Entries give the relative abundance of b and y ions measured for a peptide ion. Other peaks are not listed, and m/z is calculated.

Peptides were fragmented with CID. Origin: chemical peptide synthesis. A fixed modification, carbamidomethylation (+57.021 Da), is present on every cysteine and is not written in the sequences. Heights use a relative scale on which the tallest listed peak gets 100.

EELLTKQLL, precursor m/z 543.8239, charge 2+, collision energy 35
(245.186 20%) (y2)
(259.092 13%) (b2)
(358.239 5%) (y6^2)
(372.177 16%) (b3)
(373.245 9%) (y3)
(414.781 6%) (y7^2)
(421.735 10%) (b7^2)
(478.277 76%) (b8^2)
(485.261 15%) (b4)
(501.340 68%) (y4)
(586.308 14%) (b5)
(602.387 100%) (y5)
(714.403 9%) (b6)
(715.471 42%) (y6)
(828.555 26%) (y7)
(842.462 34%) (b7)
(955.546 25%) (b8)

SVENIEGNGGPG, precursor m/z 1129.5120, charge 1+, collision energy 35
(430.193 3%) (b4)
(458.199 17%) (y6)
(543.277 13%) (b5)
(587.242 37%) (y7)
(672.320 18%) (b6)
(700.326 12%) (y8)
(729.341 8%) (b7)
(814.369 17%) (y9)
(843.384 30%) (b8)
(900.406 46%) (b9)
(943.412 21%) (y10)
(957.427 100%) (b10)
(1054.480 4%) (b11)

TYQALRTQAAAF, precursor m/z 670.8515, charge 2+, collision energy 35
(237.123 6%) (y2)
(308.160 1%) (y3)
(379.198 4%) (y4)
(464.214 1%) (b4)
(517.275 4%) (b9^2)
(538.796 12%) (y10^2)
(552.793 29%) (b10^2)
(577.298 2%) (b5)
(588.312 100%) (b11^2)
(608.304 4%) (y6)
(733.399 5%) (b6)
(764.405 5%) (y7)
(834.447 2%) (b7)
(877.489 3%) (y8)
(948.526 5%) (y9)
(962.505 16%) (b8)
(1033.542 7%) (b9)
(1076.585 3%) (y10)
(1104.580 17%) (b10)
(1175.617 2%) (b11)

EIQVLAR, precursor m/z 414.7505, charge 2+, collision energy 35
(175.119 19%) (y1)
(243.134 11%) (b2)
(246.156 89%) (y2)
(293.687 24%) (y5^2)
(359.240 100%) (y3)
(371.193 4%) (b3)
(458.309 41%) (y4)
(470.261 3%) (b4)
(583.345 3%) (b5)
(586.367 26%) (y5)
(654.382 2%) (b6)

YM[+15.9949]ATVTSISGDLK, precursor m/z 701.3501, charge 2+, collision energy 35
(260.197 6%) (y2)
(311.106 25%) (b2)
(375.224 1%) (y3)
(382.143 15%) (b3)
(432.245 6%) (y4)
(483.191 9%) (b4)
(519.277 26%) (y5)
(582.259 11%) (b5)
(619.818 5%) (y12^2)
(632.361 10%) (y6)
(683.307 9%) (b6)
(719.393 25%) (y7)
(770.339 1%) (b7)
(820.441 86%) (y8)
(883.423 3%) (b8)
(919.509 37%) (y9)
(970.455 1%) (b9)
(1020.557 37%) (y10)
(1091.594 100%) (y11)
(1142.503 7%) (b11)
(1238.630 2%) (y12)
(1255.588 1%) (b12)

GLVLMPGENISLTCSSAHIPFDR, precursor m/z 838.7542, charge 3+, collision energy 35
(270.181 3%) (b3)
(383.265 5%) (b4)
(514.306 17%) (b5)
(515.259 5%) (y9^2)
(534.267 2%) (y4)
(668.380 2%) (b7)
(952.452 3%) (y17^2)
(1000.978 100%) (y18^2)
(1066.499 42%) (y19^2)
(1123.041 22%) (y20^2)
(1172.575 2%) (y21^2)

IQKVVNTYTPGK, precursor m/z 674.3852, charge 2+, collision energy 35
(204.134 1%) (y2)
(242.150 25%) (b2)
(301.187 39%) (y3)
(341.716 2%) (b6^2)
(370.245 11%) (b3)
(402.235 17%) (y4)
(440.232 3%) (y8^2)
(469.313 47%) (b4)
(489.766 1%) (y9^2)
(524.295 3%) (b9^2)
(553.814 79%) (y10^2)
(565.298 9%) (y5)
(568.382 16%) (b5)
(572.822 3%) (b10^2)
(601.332 1%) (b11^2)
(617.843 10%) (y11^2)
(666.346 100%) (y6)
(682.425 3%) (b6)
(780.389 32%) (y7)
(783.472 4%) (b7)
(879.457 85%) (y8)
(946.536 12%) (b8)
(978.525 72%) (y9)
(1047.583 42%) (b9)
(1106.620 57%) (y10)
(1201.658 3%) (b11)

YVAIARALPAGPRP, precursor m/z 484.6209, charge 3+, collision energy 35
(263.139 19%) (b2)
(297.672 27%) (y6^2)
(334.176 4%) (b3)
(337.703 2%) (b6^2)
(369.224 5%) (y3)
(373.221 5%) (b7^2)
(426.246 8%) (y4)
(429.763 29%) (b8^2)
(447.260 4%) (b4)
(478.290 4%) (b9^2)
(497.283 3%) (y5)
(503.301 9%) (y10^2)
(513.808 2%) (b10^2)
(542.319 5%) (b11^2)
(559.843 12%) (y11^2)
(594.336 42%) (y6)
(595.362 100%) (y12^2)
(644.896 1%) (y13^2)
(668.896 4%) (b13^2)
(745.436 8%) (b7)
(858.520 11%) (b8)

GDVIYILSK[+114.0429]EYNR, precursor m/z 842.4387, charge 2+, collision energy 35
(272.124 8%) (b3)
(289.162 7%) (y2)
(385.208 9%) (b4)
(452.225 21%) (y3)
(512.265 3%) (y7^2)
(548.271 20%) (b5)
(568.807 2%) (y8^2)
(581.268 44%) (y4)
(616.830 4%) (b10^2)
(650.338 16%) (y9^2)
(661.356 31%) (b6)
(698.361 3%) (b11^2)
(706.880 11%) (y10^2)
(756.414 15%) (y11^2)
(774.440 26%) (b7)
(813.928 16%) (y12^2)
(823.406 33%) (y5)
(861.472 9%) (b8)
(910.438 100%) (y6)
(1023.522 77%) (y7)
(1103.609 10%) (b9)
(1136.606 40%) (y8)
(1232.652 10%) (b10)
(1299.669 32%) (y9)
(1395.715 9%) (b11)
(1412.753 2%) (y10)
(1509.758 6%) (b12)

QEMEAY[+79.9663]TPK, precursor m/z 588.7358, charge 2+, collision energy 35
(244.166 20%) (y2)
(258.108 6%) (b2)
(345.213 31%) (y3)
(389.149 5%) (b3)
(460.185 37%) (y7^2)
(518.192 6%) (b4)
(524.706 9%) (y8^2)
(659.280 100%) (y5)
(788.323 20%) (y6)
(832.258 3%) (b6)
(919.363 21%) (y7)
(933.306 3%) (b7)
(1030.359 3%) (b8)
(1048.406 2%) (y8)

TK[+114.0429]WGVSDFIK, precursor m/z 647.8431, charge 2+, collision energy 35
(260.197 2%) (y2)
(344.193 26%) (b2)
(407.265 6%) (y3)
(522.292 3%) (y4)
(530.272 23%) (b3)
(574.790 1%) (b9^2)
(587.294 3%) (b4)
(597.319 8%) (y9^2)
(609.324 16%) (y5)
(686.362 9%) (b5)
(708.393 4%) (y6)
(765.414 34%) (y7)
(773.394 2%) (b6)
(888.421 4%) (b7)
(951.493 100%) (y8)
(1035.489 3%) (b8)
(1148.573 7%) (b9)